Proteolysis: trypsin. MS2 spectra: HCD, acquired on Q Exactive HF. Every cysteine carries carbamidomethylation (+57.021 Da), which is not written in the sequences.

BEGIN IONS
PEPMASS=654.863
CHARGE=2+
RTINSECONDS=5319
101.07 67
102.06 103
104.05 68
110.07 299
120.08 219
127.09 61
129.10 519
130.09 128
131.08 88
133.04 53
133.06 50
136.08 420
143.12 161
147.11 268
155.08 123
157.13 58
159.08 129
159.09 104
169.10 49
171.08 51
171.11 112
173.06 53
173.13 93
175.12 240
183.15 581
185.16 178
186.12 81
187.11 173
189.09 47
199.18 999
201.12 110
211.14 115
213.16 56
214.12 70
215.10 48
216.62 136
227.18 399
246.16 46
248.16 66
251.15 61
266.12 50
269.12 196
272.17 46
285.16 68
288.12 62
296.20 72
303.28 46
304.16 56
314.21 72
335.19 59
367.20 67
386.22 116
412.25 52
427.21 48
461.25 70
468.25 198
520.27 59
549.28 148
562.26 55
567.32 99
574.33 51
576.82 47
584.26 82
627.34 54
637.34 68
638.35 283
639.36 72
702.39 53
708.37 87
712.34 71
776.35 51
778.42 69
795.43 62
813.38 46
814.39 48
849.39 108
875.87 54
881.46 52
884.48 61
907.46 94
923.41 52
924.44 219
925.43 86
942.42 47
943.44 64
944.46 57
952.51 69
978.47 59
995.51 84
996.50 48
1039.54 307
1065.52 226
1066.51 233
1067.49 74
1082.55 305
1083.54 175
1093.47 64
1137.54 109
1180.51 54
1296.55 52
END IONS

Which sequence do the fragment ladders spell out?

Precursor m/z 654.863, charge 2+, neutral mass 1307.711 Da.

y-ion series, C-terminus onward, starting at 19.018 (water plus a proton):
y1 147.11: +128.09 = K
y3 367.20: +220.09 = a gap consistent with G + Y
y4 468.25: +101.05 = T
y5 567.32: +99.07 = V
y6 638.35: +71.03 = A
y7 795.43: +157.08 = R(+0.98)
y9 995.51: +200.08 = a gap consistent with A + E
y10 1082.55: +87.04 = S
Last y ion to MH+: 226.17 = a gap consistent with L/I + L/I

For the b series, read from the N-terminus and start from a proton (1.007):
b2 227.18: +226.17 = a gap consistent with L/I + L/I
b3 314.21: +87.03 = S

Together the steps give <gap 226.17>S<gap 200.08>R[Deamidated]AVT<gap 220.09>K, with each open stretch written as its mass.

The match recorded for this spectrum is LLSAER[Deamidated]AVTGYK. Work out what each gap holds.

- LL: calculated 226.168, observed 226.17
- AE: calculated 200.080, observed 200.08
- GY: calculated 220.085, observed 220.09
Total: 1307.709 Da calculated, 1307.711 Da from the precursor.

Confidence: 0.90
Fragment assignments: 147.11 = y1, 367.20 = y3, 468.25 = y4, 567.32 = y5, 638.35 = y6, 795.43 = y7, 995.51 = y9, 1082.55 = y10, 227.18 = b2, 314.21 = b3, 129.10 = y1-H2O, 130.09 = y1-NH3, 778.42 = y7-NH3, 907.46 = y8-NH3, 1065.52 = y10-NH3, 296.20 = b3-H2O, 199.18 = a2, 288.12 = int(SAE), 102.06 = E immonium, 136.08 = Y immonium